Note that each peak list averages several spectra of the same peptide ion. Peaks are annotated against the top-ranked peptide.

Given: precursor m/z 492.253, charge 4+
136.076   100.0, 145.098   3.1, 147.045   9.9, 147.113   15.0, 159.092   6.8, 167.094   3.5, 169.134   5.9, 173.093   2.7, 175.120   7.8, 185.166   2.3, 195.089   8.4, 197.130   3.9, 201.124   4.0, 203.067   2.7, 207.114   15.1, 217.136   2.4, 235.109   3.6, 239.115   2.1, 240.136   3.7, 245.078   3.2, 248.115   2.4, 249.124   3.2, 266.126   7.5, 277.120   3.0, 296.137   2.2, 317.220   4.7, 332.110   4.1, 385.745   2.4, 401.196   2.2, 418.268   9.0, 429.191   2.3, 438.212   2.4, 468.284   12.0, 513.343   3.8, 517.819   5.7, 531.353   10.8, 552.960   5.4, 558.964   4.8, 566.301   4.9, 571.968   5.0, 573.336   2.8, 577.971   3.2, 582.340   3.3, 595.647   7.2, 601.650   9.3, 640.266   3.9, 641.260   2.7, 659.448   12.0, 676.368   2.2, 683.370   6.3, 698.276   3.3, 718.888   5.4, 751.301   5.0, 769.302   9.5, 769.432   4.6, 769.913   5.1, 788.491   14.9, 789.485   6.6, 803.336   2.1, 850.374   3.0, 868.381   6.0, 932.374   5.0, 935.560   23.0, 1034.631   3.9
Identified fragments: [(136.08, "imm(Y)"), (935.56, "y8"), (207.11, "a2"), (147.11, "y1"), (788.49, "y7"), (659.45, "y6"), (468.28, "y8^2+"), (531.35, "y5"), (601.65, "y17^3+"), (418.27, "y4"), (195.09, "internal GH"), (266.13, "internal AGH"), (789.49, "y7 iso1"), (683.37, "y12^2+"), (517.82, "y9^2+"), (718.89, "y13^2+"), (932.37, "b9"), (558.96, "y15^3+"), (317.22, "y3"), (332.11, "internal SDE"), (201.12, "y4-NH3^2+"), (1034.63, "y9"), (513.34, "y5-H2O"), (235.11, "b2"), (167.09, "internal GH-CO"), (582.34, "y10^2+"), (577.97, "y16^3+"), (245.08, "internal DE"), (249.12, "internal FE-CO"), (145.10, "internal TA-CO"), (277.12, "internal FE"), (573.34, "y10-H2O^2+"), (203.07, "internal SD"), (173.09, "internal TA"), (385.75, "y7-H2O^2+"), (429.19, "b4"), (401.20, "a4"), (296.14, "internal GHT"), (239.12, "internal HT"), (803.34, "b8")]
Best candidate: YAGHTASDEVFEKLTGIK
Posterior probability: 0.99
Formula: C88H136N22O29 | Calculated monoisotopic mass: 1964.9844 Da | Explained intensity: 75% | Protein match: Tol-Pal system protein TolB (tolB, P0A855) | Organism: Escherichia coli | Residues the ladder does not order: S7-D8, G16-I17

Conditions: The sample under study is from Escherichia coli. MS2 fragmentation method: HCD.